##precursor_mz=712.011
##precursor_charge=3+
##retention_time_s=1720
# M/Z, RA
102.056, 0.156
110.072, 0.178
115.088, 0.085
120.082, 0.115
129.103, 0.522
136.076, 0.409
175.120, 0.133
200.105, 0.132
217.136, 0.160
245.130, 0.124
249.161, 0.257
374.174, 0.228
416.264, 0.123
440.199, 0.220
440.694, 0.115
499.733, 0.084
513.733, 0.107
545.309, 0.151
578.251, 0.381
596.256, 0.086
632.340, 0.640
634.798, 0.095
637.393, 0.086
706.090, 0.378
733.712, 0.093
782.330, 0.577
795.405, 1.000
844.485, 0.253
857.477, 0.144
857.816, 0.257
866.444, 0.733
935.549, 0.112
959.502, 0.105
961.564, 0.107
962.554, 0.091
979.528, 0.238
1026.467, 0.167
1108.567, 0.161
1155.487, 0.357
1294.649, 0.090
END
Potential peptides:
1. AQMHQGEPFELAYSEIQR	99%
Mods: none | Bonds covered: 12 of 17 | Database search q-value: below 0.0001 | Protein: Uncharacterized protein (DEACI_1926, A0A8S0WFQ9) | Location: 19-36 | Organism: Acididesulfobacillus acetoxydans | Observed mass: 2133.011 Da | Order not shown by the fragments: A1-Q2, M3-Q5, G6-E7, I16-Q17
What each peak is:
102.056 → immonium E
110.072 → immonium H
120.082 → immonium F
136.076 → immonium Y
175.120 → y1
200.105 → b2
217.136 → int PF-CO
245.130 → int PF
374.174 → int EPF
416.264 → y3
440.199 → b8++
513.733 → b9++
545.309 → y4
578.251 → b10++
596.256 → b5
632.340 → y5
634.798 → b11++
782.330 → b7
795.405 → y6
866.444 → y7
979.528 → y8
1026.467 → b9
1108.567 → y9
1155.487 → b10

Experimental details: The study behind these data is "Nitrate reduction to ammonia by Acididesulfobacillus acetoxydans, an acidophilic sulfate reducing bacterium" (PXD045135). The analysed material came from Acididesulfobacillus acetoxydans. Conditions of this sample: strain: DSM 29876; material: cells; medium: anoxic basal medium with glycerol and yeast extract; time: mid-exponential phase; treatment: sulfate as electron acceptor (20 mM sulfate). The protease here was trypsin. For these measurements the instrument was Orbitrap Exploris 480 and fragmentation was done by HCD.